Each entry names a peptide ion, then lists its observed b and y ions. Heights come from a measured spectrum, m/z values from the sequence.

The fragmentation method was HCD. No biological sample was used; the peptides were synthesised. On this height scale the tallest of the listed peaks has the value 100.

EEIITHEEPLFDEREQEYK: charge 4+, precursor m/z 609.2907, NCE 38
147.113	75	y1
259.092	36	b2
310.176	100	y2
362.187	2	b6²⁺
415.191	3	y9³⁺
426.714	8	y6²⁺
491.235	88	y7²⁺
548.749	12	y8²⁺
567.277	2	y4
616.951	38	y14³⁺
622.283	28	y9²⁺
623.295	10	b15³⁺
650.634	12	y15³⁺
678.825	20	y10²⁺
688.329	6	y16³⁺
696.320	6	y5
723.367	14	b6
727.346	79	b12²⁺
791.867	14	b13²⁺
852.421	14	y6
856.394	29	y13²⁺
924.924	10	y14²⁺
975.447	6	y15²⁺
981.464	28	y7
1096.491	18	y8
1144.521	28	b18²⁺
1243.559	21	y9
1356.643	7	y10
1453.685	15	b12

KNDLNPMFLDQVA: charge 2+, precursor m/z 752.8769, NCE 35
189.123	40	y2
243.145	7	b2
317.182	5	y3
341.680	46	b6²⁺
358.172	18	b3
407.200	20	b7²⁺
432.209	1	y4
471.256	21	b4
480.734	16	b8²⁺
537.276	6	b9²⁺
585.299	100	b5
594.790	6	b10²⁺
658.819	2	b11²⁺
682.352	8	b6
708.353	4	b12²⁺
813.392	85	b7
920.455	4	y8
960.461	77	b8
1073.545	24	b9
1188.572	24	b10
1316.630	16	b11

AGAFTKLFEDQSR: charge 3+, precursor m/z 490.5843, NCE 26
129.066	30	b2
200.103	15	b3
262.151	5	y2
347.171	2	b4
390.210	15	y3
391.177	2	y6²⁺
448.219	2	b5
505.237	24	y4
511.767	21	y8²⁺
562.291	58	y9²⁺
576.314	2	b6
634.279	28	y5
635.825	87	y10²⁺
671.344	61	y11²⁺
689.398	8	b7
699.854	100	y12²⁺
781.348	38	y6
836.466	2	b8
894.432	34	y7
1022.527	5	y8
1123.574	2	y9

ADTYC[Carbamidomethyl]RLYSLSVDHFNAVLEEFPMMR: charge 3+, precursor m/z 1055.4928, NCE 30
175.119	23	y1
534.253	35	y4
681.321	46	y5
810.364	27	y6
810.887	36	y13²⁺
841.386	67	b14²⁺
868.400	12	y14²⁺
914.920	47	b15²⁺
939.406	63	y7
961.450	5	y16²⁺
971.941	70	b16²⁺
1007.460	61	b17²⁺
1043.462	33	b8
1052.490	100	y8
1113.536	15	b19²⁺
1130.494	13	b9
1151.559	52	y9
1178.057	7	b20²⁺
1222.596	50	y10
1242.579	15	b21²⁺
1243.578	29	b10
1316.113	7	b22²⁺
1336.639	79	y11
1429.678	22	b12
1483.707	43	y12
1544.705	63	b13

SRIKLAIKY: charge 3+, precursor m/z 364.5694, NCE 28
182.081	61	y1
243.163	7	b4²⁺
244.140	44	b2
299.705	50	b5²⁺
304.194	7	y5²⁺
310.176	69	y2
335.224	14	b6²⁺
357.224	25	b3
391.766	7	b7²⁺
423.260	29	y3
455.813	25	b8²⁺
485.319	100	b4
494.297	56	y4
598.404	10	b5
607.381	14	y5
669.441	28	b6
782.525	23	b7